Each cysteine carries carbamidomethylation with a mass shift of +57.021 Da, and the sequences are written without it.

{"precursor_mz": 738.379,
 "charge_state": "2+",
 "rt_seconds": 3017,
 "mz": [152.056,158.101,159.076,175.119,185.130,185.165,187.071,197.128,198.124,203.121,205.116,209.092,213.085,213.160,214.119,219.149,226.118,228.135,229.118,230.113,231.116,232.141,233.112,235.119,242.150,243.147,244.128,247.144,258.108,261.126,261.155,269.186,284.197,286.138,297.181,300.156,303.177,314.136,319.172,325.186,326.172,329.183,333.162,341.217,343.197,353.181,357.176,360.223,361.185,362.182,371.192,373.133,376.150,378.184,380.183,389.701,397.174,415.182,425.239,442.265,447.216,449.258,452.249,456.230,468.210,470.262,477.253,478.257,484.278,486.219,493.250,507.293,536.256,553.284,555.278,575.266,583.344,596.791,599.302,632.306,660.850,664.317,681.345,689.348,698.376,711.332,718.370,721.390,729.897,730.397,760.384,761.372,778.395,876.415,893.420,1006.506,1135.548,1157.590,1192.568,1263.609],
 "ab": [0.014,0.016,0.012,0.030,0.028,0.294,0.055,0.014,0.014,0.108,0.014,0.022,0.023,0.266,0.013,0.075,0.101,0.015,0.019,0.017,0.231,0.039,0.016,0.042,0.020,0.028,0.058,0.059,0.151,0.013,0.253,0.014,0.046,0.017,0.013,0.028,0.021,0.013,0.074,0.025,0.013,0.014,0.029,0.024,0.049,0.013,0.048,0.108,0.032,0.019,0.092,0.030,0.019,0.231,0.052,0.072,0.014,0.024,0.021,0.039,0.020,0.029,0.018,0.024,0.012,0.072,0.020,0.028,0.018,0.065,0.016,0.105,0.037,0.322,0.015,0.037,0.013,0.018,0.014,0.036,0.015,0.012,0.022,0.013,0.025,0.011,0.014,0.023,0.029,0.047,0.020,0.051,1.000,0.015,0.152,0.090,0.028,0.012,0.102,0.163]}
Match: VLAGEIDPQPHSGR
Confidence in the match: strong
Mods: none
Monoisotopic mass: 1474.7528 Da
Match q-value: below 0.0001
Source protein: Xylose isomerase (xylA, Q5LV46)
Protein positions: 409-422
Taxon: Ruegeria pomeroyi
Order not fixed by the main ion series: V1-L2
Peak identities:
- 159.076: int. GE-CO
- 175.119: y1
- 185.130: int. LA
- 185.165: a2
- 187.071: int. GE
- 198.124: int. PQ-CO
- 213.085: int. DP
- 213.160: b2
- 226.118: int. PQ
- 229.118: int. ID
- 232.141: y2
- 235.119: int. PH
- 242.150: int. LAG
- 258.108: int. AGE
- 284.197: b3
- 300.156: int. GEI
- 319.172: y3
- 326.172: int. IDP
- 341.217: b4
- 371.192: int. LAGE
- 389.701: y7++
- 415.182: int. GEID
- 442.265: a5
- 447.216: y8++
- 452.249: b5-H2O
- 456.230: y4
- 470.262: b5
- 536.256: y5-NH3
- 553.284: y5
- 583.344: b6
- 596.791: y11++
- 632.306: y12++
- 664.317: y6-NH3
- 681.345: y6
- 698.376: b7
- 760.384: y7-H2O
- 761.372: y7-NH3
- 778.395: y7
- 893.420: y8
- 1006.506: y9
- 1135.548: y10
- 1157.590: b11
- 1192.568: y11
- 1263.609: y12

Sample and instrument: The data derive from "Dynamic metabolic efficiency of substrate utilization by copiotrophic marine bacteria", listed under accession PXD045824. The study's record names Alteromonas macleodii and Ruegeria pomeroyi DSS-3. Sample details: strain: DSS-3; material: cells; medium: glucose + acetate. The proteins underwent trypsin digestion. Instrument = Orbitrap Fusion.